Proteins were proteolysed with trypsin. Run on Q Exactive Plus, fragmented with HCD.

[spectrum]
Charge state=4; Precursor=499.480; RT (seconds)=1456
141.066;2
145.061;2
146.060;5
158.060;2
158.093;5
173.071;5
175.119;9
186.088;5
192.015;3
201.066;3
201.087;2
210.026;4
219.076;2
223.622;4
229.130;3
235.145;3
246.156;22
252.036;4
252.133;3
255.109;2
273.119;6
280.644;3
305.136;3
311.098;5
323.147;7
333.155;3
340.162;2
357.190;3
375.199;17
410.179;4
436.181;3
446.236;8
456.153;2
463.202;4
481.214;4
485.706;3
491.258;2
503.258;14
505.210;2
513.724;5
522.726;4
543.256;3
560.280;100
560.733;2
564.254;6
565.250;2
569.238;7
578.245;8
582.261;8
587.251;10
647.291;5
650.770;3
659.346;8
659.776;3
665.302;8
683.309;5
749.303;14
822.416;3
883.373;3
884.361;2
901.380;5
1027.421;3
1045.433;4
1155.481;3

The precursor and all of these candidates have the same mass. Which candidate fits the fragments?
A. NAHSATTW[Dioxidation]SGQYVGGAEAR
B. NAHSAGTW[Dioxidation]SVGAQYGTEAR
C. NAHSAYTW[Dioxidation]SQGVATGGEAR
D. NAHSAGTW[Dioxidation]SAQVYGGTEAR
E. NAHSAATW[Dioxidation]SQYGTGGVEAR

A - NAHSATTW[Dioxidation]SGQYVGGAEAR.

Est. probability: 90%
Peak labels: SG internal at 145.061, a2 at 158.093, y1 at 175.119, b2 at 186.088, AE internal at 201.087, y4^2 at 223.622, y2-NH3 at 229.130, y2 at 246.156, y5^2 at 252.133, SGQ-H2O internal at 255.109, SGQ internal at 273.119, y6^2 at 280.644, b3-H2O at 305.136, b3 at 323.147, b7-H2O^2 at 333.155, y3-H2O at 357.190, y3 at 375.199, b4 at 410.179, SGQY internal at 436.181, y4 at 446.236, b5-H2O at 463.202, b5 at 481.214, b9-H2O^2 at 485.706, y5 at 503.258, y6-NH3 at 543.256, y6 at 560.280, b6-H2O at 564.254, b11-H2O^2 at 578.245, b6 at 582.261, b11^2 at 587.251, y7 at 659.346, b12-H2O^2 at 659.776, b7-H2O at 665.302, b7 at 683.309, y8 at 822.416, b8-H2O at 883.373, b8-NH3 at 884.361, b8 at 901.380, b10-H2O at 1027.421, b10 at 1045.433, b11-H2O at 1155.481